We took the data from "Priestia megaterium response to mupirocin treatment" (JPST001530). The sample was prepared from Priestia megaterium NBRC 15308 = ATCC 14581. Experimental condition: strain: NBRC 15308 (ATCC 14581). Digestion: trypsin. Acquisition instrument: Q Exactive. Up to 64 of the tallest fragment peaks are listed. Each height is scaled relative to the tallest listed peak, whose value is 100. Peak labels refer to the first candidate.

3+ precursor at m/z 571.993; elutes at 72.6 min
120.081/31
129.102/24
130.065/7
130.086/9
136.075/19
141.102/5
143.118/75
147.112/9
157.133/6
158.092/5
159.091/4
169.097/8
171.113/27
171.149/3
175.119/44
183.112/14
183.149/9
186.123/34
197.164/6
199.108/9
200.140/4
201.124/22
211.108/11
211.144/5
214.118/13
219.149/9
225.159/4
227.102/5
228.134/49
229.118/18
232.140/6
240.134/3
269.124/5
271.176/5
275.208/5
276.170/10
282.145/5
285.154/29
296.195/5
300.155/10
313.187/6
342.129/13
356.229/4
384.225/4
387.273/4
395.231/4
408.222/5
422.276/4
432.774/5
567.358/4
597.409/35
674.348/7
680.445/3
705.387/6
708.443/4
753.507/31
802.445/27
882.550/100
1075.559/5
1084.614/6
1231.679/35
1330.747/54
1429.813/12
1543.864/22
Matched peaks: y7 = 882.550, a2 = 143.118, y11 = 1330.747, internal IN = 228.134, y1 = 175.119, y5 = 597.409, y10 = 1231.679, internal NV-CO = 186.123, imm F = 120.081, y6 = 753.507, b3 = 285.154, b2 = 171.113, y13 = 1543.864, internal NV = 214.118, y12 = 1429.813, internal PI-CO = 183.149, y9 = 1084.614, internal NVV = 313.187, y7-H2O²⁺ = 432.774, y2-NH3 = 271.176, y1-NH3 = 158.092, internal PI = 211.144, a4 = 356.229, internal IN-CO = 200.140, y3 = 387.273, b4 = 384.225
Peptide candidates: {"GINVVFSDERPIVIR": "very high"}
Modifications: none
Chemical formula: C77H128N22O22
Bond coverage: 10 of 14
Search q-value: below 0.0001